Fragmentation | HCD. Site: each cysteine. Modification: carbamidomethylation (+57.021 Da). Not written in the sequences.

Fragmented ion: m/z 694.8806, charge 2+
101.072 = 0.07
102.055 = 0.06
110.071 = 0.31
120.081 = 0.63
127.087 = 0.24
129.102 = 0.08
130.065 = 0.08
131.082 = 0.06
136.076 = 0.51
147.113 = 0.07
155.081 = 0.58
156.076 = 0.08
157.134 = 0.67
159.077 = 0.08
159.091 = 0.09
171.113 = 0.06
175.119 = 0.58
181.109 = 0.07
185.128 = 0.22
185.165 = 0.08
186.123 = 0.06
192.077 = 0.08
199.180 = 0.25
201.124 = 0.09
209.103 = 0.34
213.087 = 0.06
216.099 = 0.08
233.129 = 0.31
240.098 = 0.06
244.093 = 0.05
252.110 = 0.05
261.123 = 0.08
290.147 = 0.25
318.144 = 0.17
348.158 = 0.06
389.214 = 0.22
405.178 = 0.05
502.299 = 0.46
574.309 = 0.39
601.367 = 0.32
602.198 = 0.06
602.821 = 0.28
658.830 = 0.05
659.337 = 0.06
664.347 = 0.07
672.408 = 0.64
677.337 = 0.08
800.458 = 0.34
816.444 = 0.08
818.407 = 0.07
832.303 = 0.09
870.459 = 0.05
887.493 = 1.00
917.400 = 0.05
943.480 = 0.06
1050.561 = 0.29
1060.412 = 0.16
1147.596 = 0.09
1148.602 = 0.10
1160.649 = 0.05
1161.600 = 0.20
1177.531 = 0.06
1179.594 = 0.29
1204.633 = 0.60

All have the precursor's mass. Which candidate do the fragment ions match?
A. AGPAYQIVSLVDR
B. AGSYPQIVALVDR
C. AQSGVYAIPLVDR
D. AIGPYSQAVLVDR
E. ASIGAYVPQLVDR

D fits best.

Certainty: confident, 99%
Peak labels: 101.072 is immonium Q, 127.087 is internal GP-CO, 136.076 is immonium Y, 155.081 is internal GP, 157.134 is a2, 171.113 is internal IG, 175.119 is y1, 185.128 is b2, 216.099 is internal SQ, 233.129 is internal PY-CO, 261.123 is internal PY, 290.147 is y2, 318.144 is internal GPY, 348.158 is internal PYS, 389.214 is y3, 405.178 is internal GPYS, 502.299 is y4, 574.309 is y10²⁺, 601.367 is y5, 602.821 is y11²⁺, 672.408 is y6, 800.458 is y7, 870.459 is y8-NH3, 887.493 is y8, 1050.561 is y9, 1204.633 is y11